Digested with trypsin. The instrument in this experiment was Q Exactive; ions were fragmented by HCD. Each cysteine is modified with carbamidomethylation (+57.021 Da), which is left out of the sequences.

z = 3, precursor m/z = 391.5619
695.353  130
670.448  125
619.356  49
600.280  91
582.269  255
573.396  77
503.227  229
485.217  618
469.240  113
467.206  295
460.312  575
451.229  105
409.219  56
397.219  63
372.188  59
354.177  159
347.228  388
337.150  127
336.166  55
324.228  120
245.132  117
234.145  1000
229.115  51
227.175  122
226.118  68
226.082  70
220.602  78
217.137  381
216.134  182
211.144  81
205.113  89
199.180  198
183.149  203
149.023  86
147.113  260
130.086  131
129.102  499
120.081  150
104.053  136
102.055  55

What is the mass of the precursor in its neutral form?
1171.664 Da, which is the difference m/z − 1.00728 multiplied by 3.

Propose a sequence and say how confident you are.
ENKMPILISK - secure

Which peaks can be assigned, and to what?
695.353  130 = b6-H2O
670.448  125 = y6
619.356  49 = ?
600.280  91 = b5
582.269  255 = b5-H2O
573.396  77 = y5
503.227  229 = b4
485.217  618 = b4-H2O
469.240  113 = ?
467.206  295 = ?
460.312  575 = y4
451.229  105 = ?
409.219  56 = ?
397.219  63 = ?
372.188  59 = b3
354.177  159 = b3-H2O
347.228  388 = y3
337.150  127 = ?
336.166  55 = ?
324.228  120 = int PIL
245.132  117 = ?
234.145  1000 = y2
229.115  51 = ?
227.175  122 = int IL
226.118  68 = ?
226.082  70 = b2-H2O
220.602  78 = ?
217.137  381 = ?
216.134  182 = y2-H2O
211.144  81 = int PI
205.113  89 = ?
199.180  198 = int IL-CO
183.149  203 = int PI-CO
149.023  86 = ?
147.113  260 = y1
130.086  131 = y1-NH3
129.102  499 = y1-H2O
120.081  150 = ?
104.053  136 = immonium M
102.055  55 = a1

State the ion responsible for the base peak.
It is y2 at m/z 234.145: the last 2 residues (SK), charge 1+.

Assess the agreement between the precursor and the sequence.
Theory gives m/z 391.5618; the error is then +0.3 ppm.